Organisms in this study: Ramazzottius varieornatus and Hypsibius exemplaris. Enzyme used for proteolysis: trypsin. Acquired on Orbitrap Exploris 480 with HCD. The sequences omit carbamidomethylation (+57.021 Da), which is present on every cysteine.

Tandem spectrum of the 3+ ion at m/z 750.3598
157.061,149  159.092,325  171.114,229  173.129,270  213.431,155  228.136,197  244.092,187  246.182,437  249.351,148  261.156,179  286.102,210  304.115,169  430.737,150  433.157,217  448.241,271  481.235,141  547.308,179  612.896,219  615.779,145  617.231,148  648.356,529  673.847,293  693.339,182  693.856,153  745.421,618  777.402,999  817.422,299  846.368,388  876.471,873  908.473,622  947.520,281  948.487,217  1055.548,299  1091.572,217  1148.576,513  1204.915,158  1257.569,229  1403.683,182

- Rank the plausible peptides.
  SSEEWNLGPTGGSAVETVSDVK (confidence 0.99)

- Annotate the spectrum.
  157.061 b2-H2O, 159.092 Imm-W, 171.114 internal LG, 228.136 internal NL, 246.182 y2, 286.102 b3-H2O, 304.115 b3, 433.157 b4, 448.241 y4, 547.308 y5, 648.356 y6, 673.847 y14^2, 693.339 y15-H2O^2, 777.402 y7, 846.368 b7, 876.471 y8, 947.520 y9, 1091.572 y11, 1148.576 y12, 1403.683 y15